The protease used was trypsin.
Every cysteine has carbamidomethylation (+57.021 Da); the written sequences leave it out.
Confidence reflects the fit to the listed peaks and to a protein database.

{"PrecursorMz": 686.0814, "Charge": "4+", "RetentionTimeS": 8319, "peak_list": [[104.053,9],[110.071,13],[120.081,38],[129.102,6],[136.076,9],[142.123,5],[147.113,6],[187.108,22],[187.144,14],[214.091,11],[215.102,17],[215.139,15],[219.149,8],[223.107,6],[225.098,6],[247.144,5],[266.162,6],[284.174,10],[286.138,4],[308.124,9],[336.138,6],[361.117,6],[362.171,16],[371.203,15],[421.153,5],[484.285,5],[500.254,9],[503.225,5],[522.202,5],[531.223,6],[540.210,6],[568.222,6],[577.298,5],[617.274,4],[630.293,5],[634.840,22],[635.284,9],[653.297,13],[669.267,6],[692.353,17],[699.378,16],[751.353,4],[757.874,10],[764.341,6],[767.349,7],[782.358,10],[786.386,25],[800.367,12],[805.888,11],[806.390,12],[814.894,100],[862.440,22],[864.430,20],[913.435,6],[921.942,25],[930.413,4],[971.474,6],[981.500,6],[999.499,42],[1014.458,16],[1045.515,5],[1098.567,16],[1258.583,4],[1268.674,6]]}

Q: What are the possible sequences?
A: ITSYGMFVDVGGMDGLVHYSQISHK
Chance of being right: 99%

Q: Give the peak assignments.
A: [(104.05, "M immonium"), (110.07, "H immonium"), (120.08, "F immonium"), (129.10, "y(1)-H2O+"), (136.08, "Y immonium"), (147.11, "y(1)+"), (187.11, "int. VD-CO"), (187.14, "a(2)+"), (215.10, "int. VD"), (215.14, "b(2)+"), (219.15, "int. FV-CO"), (225.10, "int. SH"), (247.14, "int. FV"), (266.16, "y(2)-H2O+"), (284.17, "y(2)+"), (286.14, "int. DGL"), (308.12, "int. SYG"), (336.14, "int. GMF"), (361.12, "int. GGMD"), (362.17, "int. FVD"), (371.20, "y(3)+"), (484.29, "y(4)+"), (500.25, "y(8)++"), (634.84, "y(11)++"), (635.28, "b(6)-H2O+"), (653.30, "b(6)+"), (692.35, "y(12)++"), (699.38, "y(6)+"), (757.87, "y(13)++"), (782.36, "b(7)-H2O+"), (786.39, "y(14)++"), (800.37, "b(7)+"), (805.89, "y(15)-H2O++"), (806.39, "y(15)-H2O++ M+1"), (814.89, "y(15)++"), (862.44, "y(7)+"), (864.43, "y(16)++"), (913.44, "y(17)-NH3++"), (921.94, "y(17)++"), (971.47, "y(18)++"), (999.50, "y(8)+"), (1014.46, "b(9)+"), (1098.57, "y(9)+"), (1268.67, "y(11)+")]

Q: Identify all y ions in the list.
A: y1, y2, y3, y4, y6, y7, y8, y9, y11, y12, y13, y14, y15, y16, y17 and y18.